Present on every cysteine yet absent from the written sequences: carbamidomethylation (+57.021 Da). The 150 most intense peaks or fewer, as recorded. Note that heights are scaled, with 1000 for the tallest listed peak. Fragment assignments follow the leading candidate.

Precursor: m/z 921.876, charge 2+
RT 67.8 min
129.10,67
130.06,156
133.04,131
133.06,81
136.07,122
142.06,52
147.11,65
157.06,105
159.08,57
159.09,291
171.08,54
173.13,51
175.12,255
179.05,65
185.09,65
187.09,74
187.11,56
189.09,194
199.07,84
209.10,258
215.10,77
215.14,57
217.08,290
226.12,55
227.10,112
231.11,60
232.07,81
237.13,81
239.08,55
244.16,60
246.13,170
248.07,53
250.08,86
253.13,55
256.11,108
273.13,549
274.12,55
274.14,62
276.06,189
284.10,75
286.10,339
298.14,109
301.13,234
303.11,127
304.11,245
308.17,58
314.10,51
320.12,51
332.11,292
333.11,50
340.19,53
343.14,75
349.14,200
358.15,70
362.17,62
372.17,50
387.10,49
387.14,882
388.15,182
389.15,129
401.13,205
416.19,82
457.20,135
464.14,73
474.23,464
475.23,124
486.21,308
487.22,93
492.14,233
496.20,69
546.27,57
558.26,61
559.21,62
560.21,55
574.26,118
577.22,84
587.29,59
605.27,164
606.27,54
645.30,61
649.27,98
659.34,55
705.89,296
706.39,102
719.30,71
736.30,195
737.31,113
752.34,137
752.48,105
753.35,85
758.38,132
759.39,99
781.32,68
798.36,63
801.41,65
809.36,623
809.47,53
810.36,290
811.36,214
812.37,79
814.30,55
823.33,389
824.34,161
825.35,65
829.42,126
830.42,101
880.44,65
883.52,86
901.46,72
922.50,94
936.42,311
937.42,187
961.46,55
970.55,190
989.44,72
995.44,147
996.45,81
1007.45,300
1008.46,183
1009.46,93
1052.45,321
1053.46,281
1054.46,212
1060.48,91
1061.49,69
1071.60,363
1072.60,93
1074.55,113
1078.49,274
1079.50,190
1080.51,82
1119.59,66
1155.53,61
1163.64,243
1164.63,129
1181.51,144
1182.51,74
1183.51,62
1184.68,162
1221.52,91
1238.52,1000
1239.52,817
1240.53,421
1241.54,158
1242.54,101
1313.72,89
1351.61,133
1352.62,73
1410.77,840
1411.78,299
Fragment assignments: 179.05 y1+ +C, 250.08 y2+ +A, 387.14 y3+ +H, 486.21 y4+ +V, 649.27 y5+ +Y, 736.30 y6+ +S, 823.33 y7+ +S, 936.42 y8+ +L, 1007.45 y9+ +A, 1078.49 y10+ +A, 1238.52 y11+ +C, 1351.61 y12+ +L, 217.08 b2+ +SE, 332.11 b3+ +D, 492.14 b4+ +C, 232.07 y2-H2O+, 989.44 y9-H2O+, 1060.48 y10-H2O+, 199.07 b2-H2O+, 314.10 b3-H2O+, 189.09 a2+, 304.11 a3+, 464.14 a4+, 303.11 internal-CAA, 308.17 internal-VHA, 389.15 internal-DCL, 416.19 internal-LCAA, 133.04 imm. C(cam), 136.07 imm. Y, 333.11 b3+ M+1, 388.15 y3+ M+1, 737.31 y6+ M+1, 824.34 y7+ M+1, 825.35 y7+ M+2, 937.42 y8+ M+1, 1008.46 y9+ M+1, 1009.46 y9+ M+2, 1061.49 y10-H2O+ M+1, 1079.50 y10+ M+1, 1080.51 y10+ M+2, 1239.52 y11+ M+1, 1240.53 y11+ M+2, 1241.54 y11+ M+3, 1352.62 y12+ M+1
Hits:
* SEDCLCAALSSYVHAC (prob. 99%)
Chemical formula: C74H115N21O28S3
Monoisotopic mass: 1841.7383 Da
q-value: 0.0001
Termini: one end was not made by the enzyme
Residues the ladder does not order: S1-E2

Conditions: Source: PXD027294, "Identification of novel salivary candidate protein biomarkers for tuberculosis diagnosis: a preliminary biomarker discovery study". The sample was obtained from Homo sapiens. Sample details: material: saliva. Digest: trypsin. Spectra were acquired by HCD fragmentation; the instrument was Q Exactive.